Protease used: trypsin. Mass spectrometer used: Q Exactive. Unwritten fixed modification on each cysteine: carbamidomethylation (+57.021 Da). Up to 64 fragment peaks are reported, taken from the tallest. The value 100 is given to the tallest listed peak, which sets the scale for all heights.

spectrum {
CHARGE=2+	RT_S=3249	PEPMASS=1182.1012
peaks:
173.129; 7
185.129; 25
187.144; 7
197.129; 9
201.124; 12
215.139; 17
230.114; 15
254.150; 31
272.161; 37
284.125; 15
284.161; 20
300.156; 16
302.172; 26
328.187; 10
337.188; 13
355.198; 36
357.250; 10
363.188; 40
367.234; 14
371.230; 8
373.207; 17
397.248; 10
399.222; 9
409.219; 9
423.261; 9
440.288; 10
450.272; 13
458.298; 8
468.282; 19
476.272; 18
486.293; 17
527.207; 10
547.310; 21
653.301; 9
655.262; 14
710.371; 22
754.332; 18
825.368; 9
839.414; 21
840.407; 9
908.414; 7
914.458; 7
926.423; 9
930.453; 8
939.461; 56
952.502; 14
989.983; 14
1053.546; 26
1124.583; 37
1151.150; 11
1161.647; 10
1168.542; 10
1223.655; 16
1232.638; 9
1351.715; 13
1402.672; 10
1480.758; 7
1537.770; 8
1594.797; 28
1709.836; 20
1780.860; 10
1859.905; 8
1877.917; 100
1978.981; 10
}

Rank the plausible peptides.
LASLTPADGGEQVATLEYAISEK (confidence 99%)

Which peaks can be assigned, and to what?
{"173.129": "int SL-CO", "185.129": "b2", "187.144": "int LT-CO", "197.129": "int LT-H2O", "201.124": "int SL", "215.139": "int LT", "254.150": "b3-H2O", "272.161": "b3", "284.125": "int PAD", "284.161": "int SLT-H2O", "302.172": "int SLT", "363.188": "y3", "367.234": "b4-H2O", "373.207": "int ASLT", "399.222": "int SLTP", "458.298": "a5", "468.282": "b5-H2O", "476.272": "y4", "486.293": "b5", "527.207": "int PADGGE", "547.310": "y5", "710.371": "y6", "839.414": "y7", "930.453": "y18-H2O++", "939.461": "y18++", "952.502": "y8", "989.983": "y19++", "1053.546": "y9", "1124.583": "y10", "1223.655": "y11", "1351.715": "y12", "1480.758": "y13", "1537.770": "y14", "1594.797": "y15", "1709.836": "y16", "1780.860": "y17", "1859.905": "y18-H2O", "1877.917": "y18"}

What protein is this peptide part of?
Lipoprotein (MXAN_1539, Q1DC33), residues 211 to 233.